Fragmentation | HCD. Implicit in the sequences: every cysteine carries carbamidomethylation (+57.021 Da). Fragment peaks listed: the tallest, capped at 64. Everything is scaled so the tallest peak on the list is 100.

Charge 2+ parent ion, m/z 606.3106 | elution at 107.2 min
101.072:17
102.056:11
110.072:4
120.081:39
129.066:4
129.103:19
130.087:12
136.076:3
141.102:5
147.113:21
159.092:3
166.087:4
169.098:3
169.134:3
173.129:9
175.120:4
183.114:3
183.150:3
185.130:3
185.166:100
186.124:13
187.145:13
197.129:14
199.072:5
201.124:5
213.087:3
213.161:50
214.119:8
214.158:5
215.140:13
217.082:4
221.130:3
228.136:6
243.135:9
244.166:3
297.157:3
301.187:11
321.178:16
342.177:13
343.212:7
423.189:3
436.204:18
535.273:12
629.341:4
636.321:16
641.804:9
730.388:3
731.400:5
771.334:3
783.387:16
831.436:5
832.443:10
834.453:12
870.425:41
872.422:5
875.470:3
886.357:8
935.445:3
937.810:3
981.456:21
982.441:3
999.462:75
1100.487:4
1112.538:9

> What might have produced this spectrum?
VLQ[Deamidated]SFTVDSSK, probability 0.99

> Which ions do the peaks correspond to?
185.166 a2, 999.462 y9, 213.161 b2, 870.425 y8, 120.081 imm F, 147.113 y1, 981.456 y9-18, 129.103 y1-18, 436.204 y4, 321.178 y3, 783.387 y7, 636.321 y6, 215.140 int(LQ[Deamidated]-28), 535.273 y5, 130.087 y1-17, 243.135 int(LQ[Deamidated]), 173.129 int(TV-28), 1112.538 y10, 201.124 int(TV), 199.072 int(Q[Deamidated]S-18), 217.082 int(Q[Deamidated]S), 183.114 int(TV-18), 982.441 y9-17

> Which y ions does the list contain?
y1, y3, y4, y5, y6, y7, y8, y9 and y10.

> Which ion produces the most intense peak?
The peak at m/z 185.166 is assigned to a2, which represents the first 2 residues (VL), charge 1+, minus CO.

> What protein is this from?
Filamin-B (FLNB, O75369), residues 1439 to 1449.

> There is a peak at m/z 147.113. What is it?
m/z 147.113 is due to y1, that is, the last residue (K), charge 1+.